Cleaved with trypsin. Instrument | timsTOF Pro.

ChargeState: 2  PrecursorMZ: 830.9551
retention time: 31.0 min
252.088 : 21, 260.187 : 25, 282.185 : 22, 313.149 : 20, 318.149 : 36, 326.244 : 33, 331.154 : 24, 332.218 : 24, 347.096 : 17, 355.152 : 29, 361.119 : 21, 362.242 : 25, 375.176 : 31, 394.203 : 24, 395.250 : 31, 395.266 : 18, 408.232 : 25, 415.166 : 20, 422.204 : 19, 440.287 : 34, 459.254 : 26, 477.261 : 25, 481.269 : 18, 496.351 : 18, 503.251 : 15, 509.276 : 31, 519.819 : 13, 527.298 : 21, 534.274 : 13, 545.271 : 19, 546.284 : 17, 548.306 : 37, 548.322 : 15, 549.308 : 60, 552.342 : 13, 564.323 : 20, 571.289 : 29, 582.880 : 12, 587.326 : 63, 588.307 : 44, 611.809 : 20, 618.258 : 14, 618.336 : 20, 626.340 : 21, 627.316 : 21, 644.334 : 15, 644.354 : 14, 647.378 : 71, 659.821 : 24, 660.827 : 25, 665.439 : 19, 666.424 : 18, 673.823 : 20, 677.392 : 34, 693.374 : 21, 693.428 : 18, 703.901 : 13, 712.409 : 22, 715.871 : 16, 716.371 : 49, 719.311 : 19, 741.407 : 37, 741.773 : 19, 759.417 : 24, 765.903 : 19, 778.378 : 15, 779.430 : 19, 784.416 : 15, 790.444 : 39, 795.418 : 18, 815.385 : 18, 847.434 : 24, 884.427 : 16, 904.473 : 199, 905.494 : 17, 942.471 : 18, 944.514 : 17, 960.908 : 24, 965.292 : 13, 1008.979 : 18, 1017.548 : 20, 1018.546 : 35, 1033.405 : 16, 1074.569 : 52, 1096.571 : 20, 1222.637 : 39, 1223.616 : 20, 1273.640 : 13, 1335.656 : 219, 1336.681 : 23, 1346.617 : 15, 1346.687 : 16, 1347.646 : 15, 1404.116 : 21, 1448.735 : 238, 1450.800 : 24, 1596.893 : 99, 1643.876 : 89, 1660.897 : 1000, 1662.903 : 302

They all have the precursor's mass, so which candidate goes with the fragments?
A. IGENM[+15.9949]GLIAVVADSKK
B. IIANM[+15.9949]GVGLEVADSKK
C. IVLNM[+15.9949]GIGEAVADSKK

(C)
Matching b and y ions: 5 for A, 4 for B and 14 for C.

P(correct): 99%
Fragment annotation:
318.149	M[+15.9949]GI internal
326.244	b3+
362.242	y3+
440.287	b4+
459.254	y4-H2O+
477.261	y4+
509.276	y10++
548.306	y5+
587.326	b5+
626.340	b6-H2O+
627.316	b6-NH3+
644.334	b6+
647.378	y6+
659.821	y13-NH3++
693.428	b7-CH4SO+
715.871	y14-H2O++
716.371	y14-NH3++
765.903	y15-NH3++
904.473	y9+
1017.548	y10+
1074.569	y11+
1096.571	b11-NH3+
1335.656	y13+
1448.735	y14+
1660.897	prec+